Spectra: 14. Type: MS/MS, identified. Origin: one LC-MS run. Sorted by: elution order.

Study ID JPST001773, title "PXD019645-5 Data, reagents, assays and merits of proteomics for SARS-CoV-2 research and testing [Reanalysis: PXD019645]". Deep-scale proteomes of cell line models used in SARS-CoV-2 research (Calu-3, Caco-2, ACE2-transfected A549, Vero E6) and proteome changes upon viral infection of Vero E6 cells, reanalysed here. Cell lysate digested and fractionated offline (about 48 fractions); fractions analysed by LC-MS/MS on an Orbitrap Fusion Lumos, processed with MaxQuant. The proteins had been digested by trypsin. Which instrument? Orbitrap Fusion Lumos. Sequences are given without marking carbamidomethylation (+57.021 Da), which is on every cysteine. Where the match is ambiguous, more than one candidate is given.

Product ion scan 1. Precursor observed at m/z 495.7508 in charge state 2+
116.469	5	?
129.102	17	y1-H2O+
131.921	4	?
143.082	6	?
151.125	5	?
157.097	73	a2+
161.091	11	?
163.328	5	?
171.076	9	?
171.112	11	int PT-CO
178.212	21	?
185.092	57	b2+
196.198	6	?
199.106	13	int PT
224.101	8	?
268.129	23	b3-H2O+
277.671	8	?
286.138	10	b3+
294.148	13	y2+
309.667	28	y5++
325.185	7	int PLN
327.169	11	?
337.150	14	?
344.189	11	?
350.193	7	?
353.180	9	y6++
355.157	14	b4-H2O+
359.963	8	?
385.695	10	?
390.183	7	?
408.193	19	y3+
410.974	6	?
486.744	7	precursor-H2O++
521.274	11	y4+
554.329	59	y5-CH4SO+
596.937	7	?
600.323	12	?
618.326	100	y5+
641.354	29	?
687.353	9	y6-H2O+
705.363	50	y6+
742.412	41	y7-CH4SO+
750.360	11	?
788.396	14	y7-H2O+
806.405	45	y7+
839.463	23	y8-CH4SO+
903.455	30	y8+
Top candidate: SPTSPLNM(ox)K
Assignment confidence: 0.99

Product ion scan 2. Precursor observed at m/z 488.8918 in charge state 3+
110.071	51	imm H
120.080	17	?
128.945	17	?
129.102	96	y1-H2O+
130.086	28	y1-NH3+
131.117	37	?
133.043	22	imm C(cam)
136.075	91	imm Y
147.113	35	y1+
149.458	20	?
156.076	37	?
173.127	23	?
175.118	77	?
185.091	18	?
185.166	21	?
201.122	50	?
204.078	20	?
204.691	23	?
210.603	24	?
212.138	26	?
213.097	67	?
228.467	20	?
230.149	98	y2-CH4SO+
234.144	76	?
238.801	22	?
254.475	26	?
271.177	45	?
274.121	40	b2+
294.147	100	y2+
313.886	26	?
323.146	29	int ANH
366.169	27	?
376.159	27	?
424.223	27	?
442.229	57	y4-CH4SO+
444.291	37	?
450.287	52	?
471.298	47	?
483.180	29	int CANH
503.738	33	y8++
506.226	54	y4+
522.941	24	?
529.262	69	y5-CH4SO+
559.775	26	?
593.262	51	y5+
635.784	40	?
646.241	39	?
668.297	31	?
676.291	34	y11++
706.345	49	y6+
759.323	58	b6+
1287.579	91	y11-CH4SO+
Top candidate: ICANHYISPDM(ox)K
Assignment confidence: 0.99

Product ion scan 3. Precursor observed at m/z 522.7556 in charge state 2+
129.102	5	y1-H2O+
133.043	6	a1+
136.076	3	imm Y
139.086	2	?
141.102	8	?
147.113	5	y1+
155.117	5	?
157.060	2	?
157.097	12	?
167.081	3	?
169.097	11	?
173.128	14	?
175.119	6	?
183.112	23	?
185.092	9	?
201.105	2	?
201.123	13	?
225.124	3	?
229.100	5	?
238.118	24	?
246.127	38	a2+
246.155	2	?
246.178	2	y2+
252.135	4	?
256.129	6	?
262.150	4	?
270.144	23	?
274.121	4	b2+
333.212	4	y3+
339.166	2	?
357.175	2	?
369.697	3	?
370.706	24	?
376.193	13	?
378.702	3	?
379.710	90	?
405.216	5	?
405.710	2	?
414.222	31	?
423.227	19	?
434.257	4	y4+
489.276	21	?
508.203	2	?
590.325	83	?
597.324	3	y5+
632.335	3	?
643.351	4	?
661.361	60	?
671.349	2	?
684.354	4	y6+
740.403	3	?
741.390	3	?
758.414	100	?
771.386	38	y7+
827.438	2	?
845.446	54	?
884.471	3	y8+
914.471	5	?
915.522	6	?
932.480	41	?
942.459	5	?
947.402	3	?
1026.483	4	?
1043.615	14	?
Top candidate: CLSSYTSVK
Assignment confidence: 0.90

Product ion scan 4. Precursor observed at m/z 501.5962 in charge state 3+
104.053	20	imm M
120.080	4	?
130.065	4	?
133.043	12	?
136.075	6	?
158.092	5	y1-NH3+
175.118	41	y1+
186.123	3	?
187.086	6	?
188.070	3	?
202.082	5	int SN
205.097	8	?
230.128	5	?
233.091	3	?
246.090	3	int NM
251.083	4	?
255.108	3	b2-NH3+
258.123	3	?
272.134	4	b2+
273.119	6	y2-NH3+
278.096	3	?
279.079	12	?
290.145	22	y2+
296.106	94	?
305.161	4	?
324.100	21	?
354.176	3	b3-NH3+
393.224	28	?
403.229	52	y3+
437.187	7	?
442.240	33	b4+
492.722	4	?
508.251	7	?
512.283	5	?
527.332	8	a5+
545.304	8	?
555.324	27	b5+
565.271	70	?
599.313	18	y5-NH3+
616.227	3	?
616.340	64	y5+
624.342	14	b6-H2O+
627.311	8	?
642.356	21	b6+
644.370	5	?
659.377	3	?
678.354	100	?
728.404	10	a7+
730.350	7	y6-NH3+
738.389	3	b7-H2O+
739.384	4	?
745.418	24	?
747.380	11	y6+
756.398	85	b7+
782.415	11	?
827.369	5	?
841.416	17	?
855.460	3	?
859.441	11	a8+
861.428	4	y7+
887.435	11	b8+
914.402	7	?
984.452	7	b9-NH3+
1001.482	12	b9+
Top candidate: DRVALSNMNVIDR
Assignment confidence: 0.99

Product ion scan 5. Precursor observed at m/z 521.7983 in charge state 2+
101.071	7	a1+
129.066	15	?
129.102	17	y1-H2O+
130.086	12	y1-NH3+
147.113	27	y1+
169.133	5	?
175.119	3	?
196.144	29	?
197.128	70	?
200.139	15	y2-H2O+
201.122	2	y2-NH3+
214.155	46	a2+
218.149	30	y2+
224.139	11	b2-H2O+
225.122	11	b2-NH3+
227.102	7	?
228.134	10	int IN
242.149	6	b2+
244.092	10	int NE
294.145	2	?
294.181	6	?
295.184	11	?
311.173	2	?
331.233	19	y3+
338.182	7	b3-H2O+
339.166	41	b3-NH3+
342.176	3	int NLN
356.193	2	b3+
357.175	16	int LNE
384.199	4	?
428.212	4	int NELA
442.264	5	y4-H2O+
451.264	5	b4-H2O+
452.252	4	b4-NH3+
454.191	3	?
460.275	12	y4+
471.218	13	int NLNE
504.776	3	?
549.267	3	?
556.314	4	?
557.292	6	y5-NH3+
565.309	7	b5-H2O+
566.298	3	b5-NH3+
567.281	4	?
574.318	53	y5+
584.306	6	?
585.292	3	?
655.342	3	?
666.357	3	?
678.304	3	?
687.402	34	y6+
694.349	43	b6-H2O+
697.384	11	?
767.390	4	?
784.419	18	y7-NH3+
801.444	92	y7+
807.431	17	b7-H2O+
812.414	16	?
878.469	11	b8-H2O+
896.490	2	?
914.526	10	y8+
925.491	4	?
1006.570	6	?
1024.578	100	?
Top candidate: QINLNELAK
Assignment confidence: 0.99

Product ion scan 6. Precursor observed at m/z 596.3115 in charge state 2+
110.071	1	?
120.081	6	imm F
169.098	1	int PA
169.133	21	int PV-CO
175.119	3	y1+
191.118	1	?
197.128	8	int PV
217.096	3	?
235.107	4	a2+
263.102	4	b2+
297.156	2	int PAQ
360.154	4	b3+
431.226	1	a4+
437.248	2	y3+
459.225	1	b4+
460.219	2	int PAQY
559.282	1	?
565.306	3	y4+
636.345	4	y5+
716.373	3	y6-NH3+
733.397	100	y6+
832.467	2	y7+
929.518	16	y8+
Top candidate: FDPVPAQYVR
Assignment confidence: 0.99

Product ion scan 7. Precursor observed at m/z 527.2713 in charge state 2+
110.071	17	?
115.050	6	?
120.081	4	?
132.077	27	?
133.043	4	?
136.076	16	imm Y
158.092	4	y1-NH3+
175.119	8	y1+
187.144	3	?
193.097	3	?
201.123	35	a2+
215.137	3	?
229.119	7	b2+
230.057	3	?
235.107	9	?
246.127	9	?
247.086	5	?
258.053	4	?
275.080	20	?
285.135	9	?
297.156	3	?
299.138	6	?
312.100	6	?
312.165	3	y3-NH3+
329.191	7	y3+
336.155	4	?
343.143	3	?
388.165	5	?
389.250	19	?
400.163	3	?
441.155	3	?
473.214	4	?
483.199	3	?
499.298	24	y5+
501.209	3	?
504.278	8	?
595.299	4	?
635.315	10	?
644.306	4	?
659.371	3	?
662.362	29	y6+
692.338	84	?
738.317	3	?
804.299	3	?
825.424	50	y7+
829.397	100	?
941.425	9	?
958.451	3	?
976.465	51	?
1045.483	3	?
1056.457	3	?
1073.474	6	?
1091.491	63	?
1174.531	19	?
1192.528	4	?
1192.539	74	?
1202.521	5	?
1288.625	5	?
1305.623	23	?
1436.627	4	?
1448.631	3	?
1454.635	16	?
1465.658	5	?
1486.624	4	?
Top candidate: DIYYGIGPR
Assignment confidence: 0.99

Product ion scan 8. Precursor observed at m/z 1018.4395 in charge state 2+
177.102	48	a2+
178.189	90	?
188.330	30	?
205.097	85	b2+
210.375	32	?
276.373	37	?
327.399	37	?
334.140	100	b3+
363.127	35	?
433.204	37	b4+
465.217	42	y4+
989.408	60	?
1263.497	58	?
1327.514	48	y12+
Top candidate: GFEVYLAEM(ox)SADNQTCGK
Assignment confidence: 0.90

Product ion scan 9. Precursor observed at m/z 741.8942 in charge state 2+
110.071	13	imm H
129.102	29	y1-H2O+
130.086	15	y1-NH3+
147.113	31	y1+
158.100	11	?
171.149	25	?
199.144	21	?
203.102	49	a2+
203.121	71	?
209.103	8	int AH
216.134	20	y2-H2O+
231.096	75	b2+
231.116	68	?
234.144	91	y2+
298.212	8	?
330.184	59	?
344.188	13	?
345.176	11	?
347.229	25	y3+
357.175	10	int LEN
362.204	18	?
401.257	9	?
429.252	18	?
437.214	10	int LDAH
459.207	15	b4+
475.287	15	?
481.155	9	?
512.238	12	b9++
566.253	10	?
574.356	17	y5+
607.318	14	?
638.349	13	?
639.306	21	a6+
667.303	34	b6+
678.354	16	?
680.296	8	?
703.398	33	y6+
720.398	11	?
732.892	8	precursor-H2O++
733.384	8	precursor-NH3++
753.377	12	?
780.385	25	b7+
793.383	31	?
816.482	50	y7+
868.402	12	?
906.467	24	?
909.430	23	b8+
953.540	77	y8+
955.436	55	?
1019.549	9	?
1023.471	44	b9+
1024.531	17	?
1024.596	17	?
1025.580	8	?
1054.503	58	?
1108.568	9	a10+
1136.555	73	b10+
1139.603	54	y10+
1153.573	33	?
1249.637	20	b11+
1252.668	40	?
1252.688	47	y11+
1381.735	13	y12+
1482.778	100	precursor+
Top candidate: TELDAHLENLLSK
Assignment confidence: 0.99
Probably mixed in: MVVVVSDDYLQSK/2 at m/z 741.88, with b2+ at 231.12; b3+ at 330.18; y3+ at 362.20; b4+ at 429.25; y4+ at 475.29; y5+ at 638.35; y6+ at 753.38; y7+ at 868.40; y8+ at 955.44; y9+ at 1054.50; y10+ at 1153.57

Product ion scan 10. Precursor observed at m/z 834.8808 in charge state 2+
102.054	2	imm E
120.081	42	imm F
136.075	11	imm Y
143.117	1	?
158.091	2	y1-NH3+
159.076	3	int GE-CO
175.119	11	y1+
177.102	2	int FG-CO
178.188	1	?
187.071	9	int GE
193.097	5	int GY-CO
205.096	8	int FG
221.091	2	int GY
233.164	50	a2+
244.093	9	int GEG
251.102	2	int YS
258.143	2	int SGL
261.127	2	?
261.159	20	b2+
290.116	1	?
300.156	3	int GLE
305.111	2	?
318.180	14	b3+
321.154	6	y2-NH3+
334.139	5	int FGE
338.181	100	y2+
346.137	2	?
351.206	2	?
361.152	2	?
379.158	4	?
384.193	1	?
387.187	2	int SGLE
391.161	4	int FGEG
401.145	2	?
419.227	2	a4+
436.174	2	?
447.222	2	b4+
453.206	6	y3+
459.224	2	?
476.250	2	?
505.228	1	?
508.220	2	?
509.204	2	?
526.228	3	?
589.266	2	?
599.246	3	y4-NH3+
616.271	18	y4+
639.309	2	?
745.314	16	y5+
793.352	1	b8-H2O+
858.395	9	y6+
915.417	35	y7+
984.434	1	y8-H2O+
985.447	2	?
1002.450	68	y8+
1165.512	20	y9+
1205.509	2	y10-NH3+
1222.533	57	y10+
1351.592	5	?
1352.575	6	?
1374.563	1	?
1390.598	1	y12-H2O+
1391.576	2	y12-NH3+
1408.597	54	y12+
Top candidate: LFGEGYSGLEYDYR
Assignment confidence: 0.99

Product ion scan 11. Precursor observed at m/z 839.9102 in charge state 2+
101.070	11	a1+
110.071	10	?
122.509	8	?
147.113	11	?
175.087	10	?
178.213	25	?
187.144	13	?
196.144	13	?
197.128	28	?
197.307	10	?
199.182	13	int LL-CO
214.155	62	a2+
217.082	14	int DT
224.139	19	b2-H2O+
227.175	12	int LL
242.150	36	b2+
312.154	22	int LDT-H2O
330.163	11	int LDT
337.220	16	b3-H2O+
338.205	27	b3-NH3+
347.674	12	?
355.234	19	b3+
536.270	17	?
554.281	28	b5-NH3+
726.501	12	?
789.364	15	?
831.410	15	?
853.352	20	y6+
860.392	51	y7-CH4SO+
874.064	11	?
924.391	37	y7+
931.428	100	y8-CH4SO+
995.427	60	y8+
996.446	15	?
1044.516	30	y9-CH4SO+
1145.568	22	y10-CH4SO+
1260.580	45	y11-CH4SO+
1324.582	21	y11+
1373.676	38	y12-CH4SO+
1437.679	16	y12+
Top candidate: QLLDTIAACEEM(ox)LR
Assignment confidence: 0.90

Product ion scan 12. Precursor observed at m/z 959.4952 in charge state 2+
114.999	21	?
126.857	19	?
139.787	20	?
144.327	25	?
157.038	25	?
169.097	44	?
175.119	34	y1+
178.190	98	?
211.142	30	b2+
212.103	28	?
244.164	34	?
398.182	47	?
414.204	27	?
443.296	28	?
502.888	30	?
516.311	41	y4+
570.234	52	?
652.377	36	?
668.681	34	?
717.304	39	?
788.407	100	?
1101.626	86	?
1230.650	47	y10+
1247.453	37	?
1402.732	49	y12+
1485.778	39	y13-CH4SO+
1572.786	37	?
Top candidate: IPASM(ox)TAEELTLEILDR
Assignment confidence: 0.90

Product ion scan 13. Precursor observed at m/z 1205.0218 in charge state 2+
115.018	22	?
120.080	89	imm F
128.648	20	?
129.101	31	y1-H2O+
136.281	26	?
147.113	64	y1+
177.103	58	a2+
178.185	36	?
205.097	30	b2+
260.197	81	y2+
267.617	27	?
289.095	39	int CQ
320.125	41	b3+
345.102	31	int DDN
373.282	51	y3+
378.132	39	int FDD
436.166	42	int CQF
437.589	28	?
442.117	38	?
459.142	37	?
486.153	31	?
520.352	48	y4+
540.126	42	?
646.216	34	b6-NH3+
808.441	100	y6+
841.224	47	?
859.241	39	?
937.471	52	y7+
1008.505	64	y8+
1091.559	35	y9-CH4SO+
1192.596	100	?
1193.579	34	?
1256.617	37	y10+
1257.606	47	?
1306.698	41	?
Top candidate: GFDDNNDDFLTM(ox)AECQFIIK
Assignment confidence: 0.99

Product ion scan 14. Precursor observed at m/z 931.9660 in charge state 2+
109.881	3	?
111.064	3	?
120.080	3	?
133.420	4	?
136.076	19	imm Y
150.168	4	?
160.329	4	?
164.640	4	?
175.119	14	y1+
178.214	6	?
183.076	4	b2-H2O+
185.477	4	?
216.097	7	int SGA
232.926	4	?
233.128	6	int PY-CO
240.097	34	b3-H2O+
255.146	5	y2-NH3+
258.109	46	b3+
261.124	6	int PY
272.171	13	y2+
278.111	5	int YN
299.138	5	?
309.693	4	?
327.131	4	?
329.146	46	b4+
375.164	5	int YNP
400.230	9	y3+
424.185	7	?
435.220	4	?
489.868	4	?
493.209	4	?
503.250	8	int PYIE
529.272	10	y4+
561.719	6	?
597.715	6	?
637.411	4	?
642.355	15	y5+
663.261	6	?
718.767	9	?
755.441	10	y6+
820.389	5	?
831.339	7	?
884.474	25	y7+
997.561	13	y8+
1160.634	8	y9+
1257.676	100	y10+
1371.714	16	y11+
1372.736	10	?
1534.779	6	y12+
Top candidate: (ac)-ASGAYNPYIEIIEQPR
Assignment confidence: 0.99